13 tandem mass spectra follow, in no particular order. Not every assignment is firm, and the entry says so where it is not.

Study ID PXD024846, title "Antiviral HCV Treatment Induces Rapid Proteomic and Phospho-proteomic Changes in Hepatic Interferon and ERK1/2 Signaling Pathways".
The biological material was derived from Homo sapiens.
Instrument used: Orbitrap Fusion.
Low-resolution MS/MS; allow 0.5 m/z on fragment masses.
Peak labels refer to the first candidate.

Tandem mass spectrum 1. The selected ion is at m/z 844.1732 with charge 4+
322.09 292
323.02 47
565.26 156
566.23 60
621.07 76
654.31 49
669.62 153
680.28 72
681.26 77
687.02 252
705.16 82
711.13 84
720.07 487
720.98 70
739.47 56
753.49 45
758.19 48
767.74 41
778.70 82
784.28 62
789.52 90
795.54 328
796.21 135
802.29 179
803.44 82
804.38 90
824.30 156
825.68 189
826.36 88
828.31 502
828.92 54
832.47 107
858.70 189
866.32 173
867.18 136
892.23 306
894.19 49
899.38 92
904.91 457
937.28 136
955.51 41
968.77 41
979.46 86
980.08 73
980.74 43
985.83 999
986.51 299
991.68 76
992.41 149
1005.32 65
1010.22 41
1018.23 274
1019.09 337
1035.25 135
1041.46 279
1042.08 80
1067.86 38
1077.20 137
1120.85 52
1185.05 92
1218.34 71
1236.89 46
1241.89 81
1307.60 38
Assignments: [(322.09, "y(2)"), (565.26, "y(4)"), (566.23, "y(4)+i"), (669.62, "b(11)^2"), (680.28, "y(5)"), (784.28, "b(6)-H2O"), (802.29, "b(6)"), (803.44, "b(6)+i"), (824.30, "b(14)^2"), (825.68, "y(21)^3 or y(22)-H3PO4^3"), (828.31, "b(21)^3"), (866.32, "b(23)-H3PO4^3"), (892.23, "y(7)"), (899.38, "b(7)"), (937.28, "b(24)^3"), (985.83, "b(26)-H3PO4^3 or b(17)-H2O^2"), (1019.09, "y(17)^2"), (1218.34, "y(10)"), (1241.89, "b(21)^2")]
Top candidate: (tmt)-LAASTEPQGPRPVLGRES(ph)VQVPDDQDFR
Certainty: fairly high, 85%
Other possibilities: (tmt)-LAAS(ph)TEPQGPRPVLGRESVQVPDDQDFR - very low, 10%
Backbone bonds with an ion: 9 of 27

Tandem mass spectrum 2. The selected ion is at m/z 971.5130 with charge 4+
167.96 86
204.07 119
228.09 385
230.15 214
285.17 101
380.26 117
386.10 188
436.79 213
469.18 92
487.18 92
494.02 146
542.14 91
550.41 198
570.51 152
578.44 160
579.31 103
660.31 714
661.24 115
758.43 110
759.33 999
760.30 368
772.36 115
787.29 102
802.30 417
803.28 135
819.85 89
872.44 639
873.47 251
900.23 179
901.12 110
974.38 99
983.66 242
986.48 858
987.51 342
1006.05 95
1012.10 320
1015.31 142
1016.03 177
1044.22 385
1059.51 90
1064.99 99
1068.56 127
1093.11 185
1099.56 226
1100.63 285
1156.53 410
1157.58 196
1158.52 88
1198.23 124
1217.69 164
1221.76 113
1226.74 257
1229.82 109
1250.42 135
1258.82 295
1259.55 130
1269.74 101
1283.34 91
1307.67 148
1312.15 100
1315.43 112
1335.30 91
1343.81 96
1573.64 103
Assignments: [(228.09, "y(5)-H3PO4^2"), (380.26, "b(5)^2"), (386.10, "y(4)"), (436.79, "b(6)^2"), (542.14, "y(6)-H3PO4"), (550.41, "b(8)^2"), (660.31, "b(4)"), (661.24, "b(4)+i"), (759.33, "b(5)"), (760.30, "b(5)+i"), (802.30, "y(8)-H3PO4"), (872.44, "b(6)"), (873.47, "b(6)+i"), (900.23, "y(8)"), (901.12, "y(8)+i"), (983.66, "b(18)^2"), (986.48, "b(7)"), (987.51, "b(7)+i"), (1016.03, "y(16)^2"), (1044.22, "y(18)-H3PO4^2"), (1064.99, "y(17)^2"), (1093.11, "y(18)^2"), (1099.56, "b(8)"), (1100.63, "y(19)-H3PO4^2"), (1156.53, "b(9)"), (1157.58, "b(9)+i"), (1221.76, "b(22)^2"), (1250.42, "y(21)^2"), (1258.82, "y(23)-H3PO4^2"), (1269.74, "b(10)"), (1307.67, "y(23)^2"), (1343.81, "y(25)-H3PO4^2 or y(11)-H3PO4")]
Top candidate: (tmt)-TITDVINIGIGGSDLGPLM(ox)VTEALK(tmt)PYSS(ph)GGPR
Certainty: low, 60%
Other possibilities: (tmt)-TITDVINIGIGGSDLGPLM(ox)VTEALK(tmt)PYS(ph)SGGPR - very low, 35%

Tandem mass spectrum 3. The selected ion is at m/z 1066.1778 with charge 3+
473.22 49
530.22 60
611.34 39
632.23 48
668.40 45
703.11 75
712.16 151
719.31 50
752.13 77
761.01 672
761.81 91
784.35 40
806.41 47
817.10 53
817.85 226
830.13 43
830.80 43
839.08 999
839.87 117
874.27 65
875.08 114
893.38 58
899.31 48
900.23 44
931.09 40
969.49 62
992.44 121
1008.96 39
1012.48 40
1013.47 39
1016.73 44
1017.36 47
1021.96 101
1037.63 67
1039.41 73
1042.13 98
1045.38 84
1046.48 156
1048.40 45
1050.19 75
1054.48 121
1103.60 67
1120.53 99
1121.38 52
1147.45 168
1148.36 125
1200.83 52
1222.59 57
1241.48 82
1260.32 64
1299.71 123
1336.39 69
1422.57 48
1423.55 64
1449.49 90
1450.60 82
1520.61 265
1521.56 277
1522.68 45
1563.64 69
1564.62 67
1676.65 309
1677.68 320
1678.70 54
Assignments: [(473.22, "y(2)"), (530.22, "y(3)"), (632.23, "b(3)"), (712.16, "y(10)^2 or y(11)-H3PO4^2"), (719.31, "b(4)"), (761.01, "y(11)^2"), (784.35, "y(5)"), (806.41, "b(5)"), (817.85, "y(12)^2"), (839.08, "b(13)^2"), (874.27, "y(13)^2"), (893.38, "b(6)"), (899.31, "y(6)"), (931.09, "y(14)^2"), (992.44, "b(7)"), (1046.48, "y(7)"), (1054.48, "y(17)-H3PO4^2"), (1120.53, "b(8)"), (1121.38, "b(8)+i"), (1147.45, "y(8)"), (1148.36, "y(8)+i"), (1241.48, "b(20)-H3PO4^2"), (1422.57, "y(11)-H3PO4"), (1423.55, "y(10)"), (1520.61, "y(11)"), (1521.56, "y(11)+i"), (1563.64, "b(12)"), (1564.62, "b(12)+i"), (1676.65, "b(13)"), (1677.68, "b(13)+i")]
Top candidate: (tmt)-C(cam)ELSSSVQTDINLPYLTM(ox)DS(ph)SGPK(tmt)
Certainty: low, 50%
Other possibilities: (tmt)-C(cam)ELSSSVQTDINLPYLTM(ox)DSS(ph)GPK(tmt) - low, 45%

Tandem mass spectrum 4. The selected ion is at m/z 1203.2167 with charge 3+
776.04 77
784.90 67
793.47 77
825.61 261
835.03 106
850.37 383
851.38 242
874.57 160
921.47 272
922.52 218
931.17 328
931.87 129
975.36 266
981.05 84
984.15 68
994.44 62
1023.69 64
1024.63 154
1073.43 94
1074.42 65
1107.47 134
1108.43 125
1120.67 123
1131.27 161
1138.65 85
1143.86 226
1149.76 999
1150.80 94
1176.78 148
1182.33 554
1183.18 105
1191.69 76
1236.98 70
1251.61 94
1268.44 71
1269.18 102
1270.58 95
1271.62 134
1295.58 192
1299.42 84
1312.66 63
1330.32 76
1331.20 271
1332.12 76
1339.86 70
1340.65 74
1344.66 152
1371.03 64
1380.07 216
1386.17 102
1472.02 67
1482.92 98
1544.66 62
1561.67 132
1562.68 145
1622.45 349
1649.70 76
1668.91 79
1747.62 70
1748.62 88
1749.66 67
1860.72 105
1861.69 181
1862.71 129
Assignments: no ion series assigned
Top candidate: none found

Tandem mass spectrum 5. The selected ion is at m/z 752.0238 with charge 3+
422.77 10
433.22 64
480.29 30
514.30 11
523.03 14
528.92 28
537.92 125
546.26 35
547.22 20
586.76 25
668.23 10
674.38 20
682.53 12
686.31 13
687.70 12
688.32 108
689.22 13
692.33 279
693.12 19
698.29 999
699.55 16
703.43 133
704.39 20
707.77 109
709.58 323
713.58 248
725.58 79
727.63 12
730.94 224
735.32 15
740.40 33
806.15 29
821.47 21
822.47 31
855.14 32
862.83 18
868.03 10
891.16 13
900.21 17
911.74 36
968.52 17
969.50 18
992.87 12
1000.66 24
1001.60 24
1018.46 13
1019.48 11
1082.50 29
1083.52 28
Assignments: [(433.22, "y(2)"), (480.29, "b(7)-H3PO4^2"), (537.92, "b(8)-H3PO4^2"), (546.26, "y(3)"), (586.76, "b(8)^2"), (688.32, "b(5)-H3PO4"), (689.22, "b(5)-H3PO4+i"), (806.15, "b(12)-H3PO4^2"), (821.47, "y(5)"), (1082.50, "y(7)")]
Top candidate: (tmt)-QS(ph)SSSRDDNM(ox)FQIGK(tmt)
Certainty: low, 40%
Other possibilities: (tmt)-QSS(ph)SSRDDNM(ox)FQIGK(tmt) - very low, 30%; (tmt)-QSSSS(ph)RDDNM(ox)FQIGK(tmt) - very low, 20%; (tmt)-QSSS(ph)SRDDNM(ox)FQIGK(tmt) - very low, 15%

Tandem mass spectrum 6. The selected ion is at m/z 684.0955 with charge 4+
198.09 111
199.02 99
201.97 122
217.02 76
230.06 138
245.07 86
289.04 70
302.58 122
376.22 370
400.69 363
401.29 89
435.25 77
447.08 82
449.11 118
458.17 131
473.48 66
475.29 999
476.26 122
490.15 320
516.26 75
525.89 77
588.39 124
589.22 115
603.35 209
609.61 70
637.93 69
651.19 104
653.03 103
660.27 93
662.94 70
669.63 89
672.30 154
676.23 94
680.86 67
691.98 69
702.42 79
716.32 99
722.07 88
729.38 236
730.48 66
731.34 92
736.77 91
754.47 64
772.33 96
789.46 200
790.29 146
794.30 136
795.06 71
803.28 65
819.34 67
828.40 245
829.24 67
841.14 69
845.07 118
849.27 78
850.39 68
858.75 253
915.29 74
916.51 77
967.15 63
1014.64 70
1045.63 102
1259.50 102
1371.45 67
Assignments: [(376.22, "y(1)"), (475.29, "y(2)"), (476.26, "y(2)+i"), (490.15, "b(2)"), (516.26, "y(7)^2"), (588.39, "y(3)"), (603.35, "b(3)"), (680.86, "b(11)-H3PO4^2"), (702.42, "y(4)"), (729.38, "b(5)-H2O"), (730.48, "b(5)-H2O+i"), (772.33, "y(5)-NH3"), (789.46, "y(5)"), (794.30, "b(12)^2"), (828.40, "b(6)-H2O"), (829.24, "b(6)-H2O+i"), (916.51, "b(14)^2"), (1014.64, "y(7)-NH3"), (1371.45, "b(10)")]
Top candidate: (tmt)-FIIGSVS(ph)EDNSEDEISNLVK(tmt)
Certainty: low, 40%
Other possibilities: (tmt)-FIIGSVSEDNS(ph)EDEISNLVK(tmt) - very low, 35%; (tmt)-FIIGS(ph)VSEDNSEDEISNLVK(tmt) - very low, 25%

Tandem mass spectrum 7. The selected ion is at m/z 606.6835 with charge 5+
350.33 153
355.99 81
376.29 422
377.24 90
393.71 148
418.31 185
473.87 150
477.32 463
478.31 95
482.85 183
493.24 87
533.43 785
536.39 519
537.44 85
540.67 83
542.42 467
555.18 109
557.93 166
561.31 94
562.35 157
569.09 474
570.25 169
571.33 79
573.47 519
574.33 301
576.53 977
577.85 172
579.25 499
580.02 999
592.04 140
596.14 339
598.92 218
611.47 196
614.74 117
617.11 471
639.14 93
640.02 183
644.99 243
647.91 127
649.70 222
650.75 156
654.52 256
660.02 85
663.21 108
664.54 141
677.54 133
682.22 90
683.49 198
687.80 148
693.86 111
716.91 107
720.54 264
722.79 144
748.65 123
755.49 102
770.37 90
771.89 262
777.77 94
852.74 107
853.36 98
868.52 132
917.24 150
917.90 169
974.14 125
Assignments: [(376.29, "y(1)"), (377.24, "y(1)+i"), (477.32, "y(2)"), (478.31, "y(2)+i"), (533.43, "a(3)"), (542.42, "y(7)^2"), (561.31, "b(3)"), (687.80, "b(7)^2"), (853.36, "y(5)"), (868.52, "b(11)-H3PO4^2"), (974.14, "b(12)^2")]
Top candidate: (tmt)-ETTC(cam)S(ph)K(tmt)ESNEELTESC(cam)ETK(tmt)
Certainty: medium, 70%
Other possibilities: (tmt)-ET(ph)TC(cam)SK(tmt)ESNEELTESC(cam)ETK(tmt) - very low, 10%; (tmt)-ETT(ph)C(cam)SK(tmt)ESNEELTESC(cam)ETK(tmt) - very low, 10%

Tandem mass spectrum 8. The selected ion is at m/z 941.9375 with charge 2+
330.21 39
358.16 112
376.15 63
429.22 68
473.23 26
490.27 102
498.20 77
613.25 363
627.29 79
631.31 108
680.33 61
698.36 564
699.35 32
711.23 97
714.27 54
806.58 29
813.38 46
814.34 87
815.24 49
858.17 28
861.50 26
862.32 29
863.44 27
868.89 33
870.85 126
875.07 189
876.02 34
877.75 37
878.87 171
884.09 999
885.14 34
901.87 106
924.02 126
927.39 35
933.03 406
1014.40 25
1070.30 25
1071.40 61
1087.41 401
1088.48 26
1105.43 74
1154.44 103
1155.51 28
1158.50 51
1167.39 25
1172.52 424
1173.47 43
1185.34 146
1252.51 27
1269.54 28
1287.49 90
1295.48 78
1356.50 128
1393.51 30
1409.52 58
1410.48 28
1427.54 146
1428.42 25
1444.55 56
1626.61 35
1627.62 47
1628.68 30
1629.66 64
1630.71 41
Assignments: [(330.21, "a(1)"), (358.16, "b(1)"), (376.15, "y(1)"), (429.22, "b(2)"), (473.23, "y(2)-NH3"), (490.27, "y(2)"), (498.20, "b(3)-H3PO4"), (613.25, "b(4)-H3PO4"), (627.29, "y(3)"), (680.33, "y(4)-H2O"), (698.36, "y(4)"), (699.35, "y(4)+i"), (711.23, "b(4)"), (714.27, "b(5)-H3PO4"), (813.38, "y(5)"), (927.39, "y(6)"), (933.03, "precursor-H2O^2"), (1014.40, "y(7)"), (1070.30, "b(8)"), (1071.40, "y(8)"), (1087.41, "b(9)-H3PO4"), (1088.48, "b(9)-H3PO4+i"), (1154.44, "y(9)-H2O"), (1158.50, "b(10)-H3PO4"), (1167.39, "b(9)-H2O"), (1172.52, "y(9)"), (1173.47, "y(9)+i"), (1185.34, "b(9)"), (1269.54, "y(10)-H2O"), (1287.49, "y(10)"), (1295.48, "b(11)-H3PO4"), (1356.50, "y(11)-H3PO4"), (1393.51, "b(11)"), (1409.52, "b(12)-H3PO4"), (1410.48, "b(12)-H3PO4+i"), (1427.54, "y(12)-H3PO4"), (1428.42, "y(12)-H3PO4+i")]
Top candidate: (tmt)-QAS(ph)DTGSNDAHNK(tmt)
Certainty: fairly high, 85%
Other possibilities: (tmt)-QASDT(ph)GSNDAHNK(tmt) - very low, 10%
Backbone bonds with an ion: 12 of 12

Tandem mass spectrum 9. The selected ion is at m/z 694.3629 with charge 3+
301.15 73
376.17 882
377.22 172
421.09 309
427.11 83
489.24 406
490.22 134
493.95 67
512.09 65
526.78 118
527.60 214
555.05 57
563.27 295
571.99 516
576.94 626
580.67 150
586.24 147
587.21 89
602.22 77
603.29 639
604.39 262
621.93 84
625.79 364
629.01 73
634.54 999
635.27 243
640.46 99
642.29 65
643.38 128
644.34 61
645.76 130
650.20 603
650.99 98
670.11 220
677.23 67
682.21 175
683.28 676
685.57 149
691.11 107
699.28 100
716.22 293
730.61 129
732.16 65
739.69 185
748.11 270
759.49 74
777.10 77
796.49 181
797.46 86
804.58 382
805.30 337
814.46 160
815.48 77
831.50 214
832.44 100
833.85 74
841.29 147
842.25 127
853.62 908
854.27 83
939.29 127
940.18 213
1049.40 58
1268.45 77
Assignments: [(301.15, "b(1)"), (376.17, "y(1)"), (377.22, "y(1)+i"), (489.24, "y(2)"), (490.22, "y(2)+i"), (512.09, "b(3)"), (527.60, "b(8)-H3PO4^2"), (571.99, "y(8)^2"), (586.24, "y(3)-NH3"), (603.29, "y(3)"), (604.39, "y(3)+i"), (625.79, "b(9)^2"), (634.54, "b(10)-H3PO4^2"), (645.76, "y(9)^2"), (683.28, "b(10)^2"), (691.11, "b(11)-H3PO4^2"), (699.28, "y(4)-NH3"), (716.22, "y(4)"), (739.69, "b(11)^2"), (748.11, "b(12)-H3PO4^2"), (804.58, "b(13)-H3PO4^2"), (814.46, "y(5)-NH3"), (815.48, "y(5)-NH3+i"), (831.50, "y(5)"), (832.44, "y(5)+i"), (841.29, "b(6)-H3PO4"), (853.62, "b(13)^2"), (939.29, "b(6)")]
Top candidate: (tmt)-APNIS(ph)M(ox)PDVDLNLK(tmt)
Certainty: high, 99%
Other possibilities: none
Backbone bonds with an ion: 9 of 13

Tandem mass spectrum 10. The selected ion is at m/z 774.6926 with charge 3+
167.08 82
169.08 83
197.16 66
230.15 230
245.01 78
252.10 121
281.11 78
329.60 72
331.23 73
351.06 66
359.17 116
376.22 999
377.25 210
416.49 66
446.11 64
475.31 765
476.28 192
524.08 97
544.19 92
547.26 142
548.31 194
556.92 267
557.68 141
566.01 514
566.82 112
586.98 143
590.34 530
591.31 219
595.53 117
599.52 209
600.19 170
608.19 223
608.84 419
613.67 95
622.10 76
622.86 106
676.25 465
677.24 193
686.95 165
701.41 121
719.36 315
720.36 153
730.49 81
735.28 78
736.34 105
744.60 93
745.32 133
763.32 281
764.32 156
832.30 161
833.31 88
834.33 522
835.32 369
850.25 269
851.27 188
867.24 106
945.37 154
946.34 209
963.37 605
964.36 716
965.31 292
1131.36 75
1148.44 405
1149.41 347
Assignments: [(331.23, "a(1)"), (359.17, "b(1)"), (376.22, "y(1)"), (377.25, "y(1)+i"), (446.11, "b(2)"), (475.31, "y(2)"), (476.28, "y(2)+i"), (524.08, "b(8)-H3PO4^2"), (547.26, "b(3)"), (590.34, "y(3)"), (591.31, "y(3)+i"), (676.25, "b(4)"), (677.24, "b(4)+i"), (701.41, "y(4)-H2O"), (719.36, "y(4)"), (720.36, "y(4)+i"), (735.28, "a(5)"), (745.32, "b(5)-H2O or b(11)^2"), (763.32, "b(5)"), (764.32, "b(5)+i"), (832.30, "b(6)-H2O"), (833.31, "b(6)-H2O+i"), (834.33, "y(5)"), (850.25, "b(6)"), (851.27, "b(6)+i"), (867.24, "b(13)^2"), (945.37, "y(6)-H2O"), (946.34, "b(7)-H2O or y(6)-NH3"), (963.37, "y(6)"), (964.36, "b(7)"), (965.31, "b(7)+i"), (1148.44, "b(9)-H3PO4"), (1149.41, "b(9)-H3PO4+i")]
Top candidate: (tmt)-ESTESSNT(ph)TIEDEDVK(tmt)
Certainty: low, 55%
Other possibilities: (tmt)-ESTESSNTT(ph)IEDEDVK(tmt) - low, 40%

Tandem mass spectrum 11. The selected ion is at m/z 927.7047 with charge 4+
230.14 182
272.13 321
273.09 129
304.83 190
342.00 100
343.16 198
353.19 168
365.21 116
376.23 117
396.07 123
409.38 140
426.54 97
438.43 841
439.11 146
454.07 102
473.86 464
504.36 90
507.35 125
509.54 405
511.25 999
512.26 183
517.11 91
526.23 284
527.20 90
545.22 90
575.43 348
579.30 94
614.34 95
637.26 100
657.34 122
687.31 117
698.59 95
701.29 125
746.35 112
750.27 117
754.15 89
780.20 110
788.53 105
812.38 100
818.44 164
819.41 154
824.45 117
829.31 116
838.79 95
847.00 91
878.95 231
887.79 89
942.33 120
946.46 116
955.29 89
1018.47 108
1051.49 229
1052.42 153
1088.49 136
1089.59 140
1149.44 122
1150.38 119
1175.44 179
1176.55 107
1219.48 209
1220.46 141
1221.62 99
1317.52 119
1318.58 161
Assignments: no ion series assigned
Top candidate: no reliable match

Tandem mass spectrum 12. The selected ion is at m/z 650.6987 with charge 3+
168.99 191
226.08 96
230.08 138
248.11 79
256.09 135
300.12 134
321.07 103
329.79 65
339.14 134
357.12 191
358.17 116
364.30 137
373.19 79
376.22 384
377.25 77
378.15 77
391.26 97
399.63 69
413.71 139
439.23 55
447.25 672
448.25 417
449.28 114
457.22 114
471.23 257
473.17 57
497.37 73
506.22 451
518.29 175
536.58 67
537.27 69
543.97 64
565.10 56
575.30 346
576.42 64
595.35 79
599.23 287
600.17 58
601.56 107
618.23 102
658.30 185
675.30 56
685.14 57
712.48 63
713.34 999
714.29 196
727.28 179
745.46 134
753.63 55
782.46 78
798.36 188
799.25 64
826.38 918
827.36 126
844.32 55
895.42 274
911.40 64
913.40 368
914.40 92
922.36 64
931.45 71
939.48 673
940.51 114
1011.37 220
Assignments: [(300.12, "b(4)^2"), (329.79, "y(5)-H3PO4^2"), (357.12, "b(5)^2"), (373.19, "y(6)-H3PO4^2"), (376.22, "y(1)"), (377.25, "y(1)+i"), (447.25, "y(2)"), (457.22, "y(8)-H3PO4^2"), (471.23, "b(3)"), (497.37, "y(8)-H2O^2"), (506.22, "y(8)^2"), (518.29, "y(3)"), (575.30, "y(4)"), (576.42, "y(4)+i"), (599.23, "b(4)"), (600.17, "b(4)+i"), (618.23, "precursor-H3PO4^3"), (658.30, "y(5)-H3PO4"), (713.34, "b(5)"), (714.29, "b(5)+i"), (745.46, "y(6)-H3PO4"), (826.38, "b(6)"), (827.36, "b(6)+i"), (939.48, "b(7)"), (940.51, "b(7)+i"), (1011.37, "y(8)")]
Top candidate: (tmt)-GALQNIIPAST(ph)GAAK(tmt)
Certainty: medium, 75%
Other possibilities: (tmt)-GALQNIIPAS(ph)TGAAK(tmt) - very low, 20%

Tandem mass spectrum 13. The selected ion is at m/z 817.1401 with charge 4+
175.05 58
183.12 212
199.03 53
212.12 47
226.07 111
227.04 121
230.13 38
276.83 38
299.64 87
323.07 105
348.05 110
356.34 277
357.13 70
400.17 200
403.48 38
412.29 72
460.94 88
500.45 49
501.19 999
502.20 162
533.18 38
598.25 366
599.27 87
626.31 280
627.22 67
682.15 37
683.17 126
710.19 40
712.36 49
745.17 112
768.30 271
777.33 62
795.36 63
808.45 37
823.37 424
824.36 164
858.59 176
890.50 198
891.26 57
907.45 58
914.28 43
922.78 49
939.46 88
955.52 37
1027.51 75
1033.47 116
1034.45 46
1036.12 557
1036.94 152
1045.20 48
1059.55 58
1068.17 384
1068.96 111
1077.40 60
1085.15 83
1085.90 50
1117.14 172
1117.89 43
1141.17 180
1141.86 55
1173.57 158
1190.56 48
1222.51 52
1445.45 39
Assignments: [(175.05, "y(1)"), (299.64, "b(4)^2"), (348.05, "y(6)-H3PO4^2 or b(5)^2"), (400.17, "y(3)"), (501.19, "b(3)"), (502.20, "b(3)+i"), (598.25, "b(4)"), (599.27, "b(4)+i"), (626.31, "y(5)"), (627.22, "y(5)+i"), (745.17, "y(19)^3"), (768.30, "y(14)-H3PO4^2"), (795.36, "a(6)"), (823.37, "b(6)"), (824.36, "b(6)+i"), (939.46, "y(16)^2"), (1033.47, "b(8)"), (1034.45, "b(8)+i"), (1068.17, "y(19)-H3PO4^2 or y(18)^2"), (1117.14, "y(19)^2"), (1173.57, "y(20)^2"), (1222.51, "y(21)^2")]
Top candidate: (tmt)-VGDPPQPLPEEPM(ox)EVQGAERAS(ph)PEPQR
Certainty: high, 99%
Other possibilities: none
Backbone bonds with an ion: 9 of 26